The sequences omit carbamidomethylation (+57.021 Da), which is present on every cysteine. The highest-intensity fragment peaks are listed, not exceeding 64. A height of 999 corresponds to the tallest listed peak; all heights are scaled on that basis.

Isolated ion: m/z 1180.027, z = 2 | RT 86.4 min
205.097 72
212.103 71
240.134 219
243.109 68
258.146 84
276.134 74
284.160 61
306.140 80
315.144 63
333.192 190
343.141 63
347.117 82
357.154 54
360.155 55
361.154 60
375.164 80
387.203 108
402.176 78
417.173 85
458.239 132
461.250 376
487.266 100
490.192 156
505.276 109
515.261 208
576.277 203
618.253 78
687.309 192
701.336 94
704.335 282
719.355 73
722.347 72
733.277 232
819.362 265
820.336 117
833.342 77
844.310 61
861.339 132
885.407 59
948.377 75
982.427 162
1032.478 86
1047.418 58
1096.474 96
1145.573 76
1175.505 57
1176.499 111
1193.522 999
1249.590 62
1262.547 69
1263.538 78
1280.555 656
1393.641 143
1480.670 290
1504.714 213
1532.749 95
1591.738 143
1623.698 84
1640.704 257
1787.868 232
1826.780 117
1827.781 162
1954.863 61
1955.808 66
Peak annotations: 1193.52 is y10 | 1280.56 is y11 | 461.25 is y4 | 1480.67 is y13 | 704.34 is y6 | 819.36 is y7 | 1640.70 is y14 | 733.28 is PNYDQD internal | 240.13 is b3-18 | 515.26 is b6-18 | 576.28 is y5 | 687.31 is y6-17 | 333.19 is y2 | 982.43 is y8 | 1827.78 is y15 iso1 | 490.19 is PNYD internal | 1393.64 is y12 | 1826.78 is y15 | 1176.50 is y10-17 | 387.20 is b4-18 | 1096.47 is y9 | 701.34 is b7-18 | 258.15 is b3 | 347.12 is WC internal | 375.16 is PNY internal | 618.25 is PNYDQ internal | 1263.54 is y11-17 | 276.13 is FGA internal | 719.36 is b7 | 205.10 is FG internal | 212.10 is PN internal | 1262.55 is y11-18 | 1955.81 is b18 | 315.14 is GAW internal | 343.14 is CSL-18 internal | 361.15 is CSL internal | 1175.51 is y10-18
Sequences that fit: {"GSIFGAWCSLSPNYDQDGAWK": "very strong"}
Elemental formula: C106H147N27O33S; Intensity explained: 72%; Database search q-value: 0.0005; Precursor neutral mass: 2358.039 Da; Termini: one end was not made by the enzyme

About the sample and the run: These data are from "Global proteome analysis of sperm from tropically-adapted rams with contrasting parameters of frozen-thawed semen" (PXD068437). organism=Ovis aries. Sample conditions: strain: hair sheep. The proteins had been digested by trypsin. Instrument for these spectra: Q Exactive Plus.